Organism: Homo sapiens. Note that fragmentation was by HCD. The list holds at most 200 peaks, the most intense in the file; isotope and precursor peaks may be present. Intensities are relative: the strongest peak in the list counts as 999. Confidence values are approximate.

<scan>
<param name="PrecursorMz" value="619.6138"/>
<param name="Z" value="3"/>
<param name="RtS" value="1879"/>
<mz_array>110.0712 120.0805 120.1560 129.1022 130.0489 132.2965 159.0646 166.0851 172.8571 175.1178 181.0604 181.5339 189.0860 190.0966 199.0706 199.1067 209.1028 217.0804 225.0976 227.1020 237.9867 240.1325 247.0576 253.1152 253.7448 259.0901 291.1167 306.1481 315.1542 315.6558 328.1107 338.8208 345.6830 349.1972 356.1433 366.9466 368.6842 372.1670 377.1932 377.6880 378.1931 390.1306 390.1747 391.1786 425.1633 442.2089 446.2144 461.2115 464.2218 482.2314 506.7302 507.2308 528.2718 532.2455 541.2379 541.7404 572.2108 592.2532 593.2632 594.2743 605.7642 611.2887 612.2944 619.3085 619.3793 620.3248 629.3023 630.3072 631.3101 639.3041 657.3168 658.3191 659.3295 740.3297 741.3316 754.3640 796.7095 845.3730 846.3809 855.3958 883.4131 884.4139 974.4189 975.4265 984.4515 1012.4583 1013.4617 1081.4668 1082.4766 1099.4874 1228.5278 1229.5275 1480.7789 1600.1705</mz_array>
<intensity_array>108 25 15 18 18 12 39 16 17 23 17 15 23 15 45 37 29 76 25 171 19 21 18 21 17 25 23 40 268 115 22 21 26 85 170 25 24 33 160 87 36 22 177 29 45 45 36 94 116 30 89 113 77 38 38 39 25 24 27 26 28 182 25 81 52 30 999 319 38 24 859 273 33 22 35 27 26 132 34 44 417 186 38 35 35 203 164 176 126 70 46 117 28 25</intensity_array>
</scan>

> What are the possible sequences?
LREEEPEESEPAAHSF - 0.99

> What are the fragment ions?
629.30 [y(6)+], 657.32 [b(5)+], 883.41 [b(7)+], 630.31 [y(6)+ isotope], 658.32 [b(5)+ isotope], 315.15 [y(6)++], 1012.46 [b(8)+], 884.41 [b(7)+ isotope], 611.29 [y(6)-H2O+], 390.17 [y(3)+], 1081.47 [b(9)-H2O+], 227.10 [internal EP], 356.14 [internal EEP], 1013.46 [b(8)+ isotope], 377.19 [internal PAAH], 845.37 [y(8)+], 1082.48 [b(9)-H2O+ isotope], 464.22 [internal PAAHS], 315.66 [y(6)++ isotope], 507.23 [b(8)++ isotope], 110.07 [Imm-H], 461.21 [y(4)+], 506.73 [b(8)++], 377.69 [b(6)++], 528.27 [b(4)+], 217.08 [internal ES], 1099.49 [b(9)+], 1228.53 [b(10)+], 199.07 [internal ES-H2O], 442.21 [b(7)++], 306.15 [y(6)-H2O++], 541.74 [b(9)-H2O++ isotope], 541.24 [b(9)-H2O++], 631.31 [y(6)+ 2nd isotope], 974.42 [y(9)+], 532.25 [y(5)+], 199.11 [internal EP-CO], 378.19 [b(6)++ isotope], 975.43 [y(9)+ isotope], 984.45 [a(8)+], 846.38 [y(8)+ isotope], 372.17 [y(3)-H2O+], 209.10 [internal AH], 391.18 [y(3)+ isotope], 605.76 [b(10)-H2O++], 754.36 [b(6)+], 120.08 [Imm-F], 225.10 [internal HS], 612.29 [y(6)-H2O+ isotope], 259.09 [internal EE], 368.68 [b(6)-H2O++], 639.30 [b(5)-H2O+], 189.09 [internal ES-CO], 740.33 [y(7)-H2O+], 253.12 [y(2)+], 240.13 [internal PAA], 166.09 [y(1)+]

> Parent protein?
Myelin transcription factor 1 (MYT1, Q01538), residues 740 to 755.

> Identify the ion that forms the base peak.
m/z 629.3023, ion y(6)+, the last 6 residues (PAAHSF), charge 1+.

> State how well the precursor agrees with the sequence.
From the calculated m/z, 619.6148, an error of -1.5 ppm follows.

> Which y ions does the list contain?
y1, y2, y3, y4, y5, y6, y8 and y9.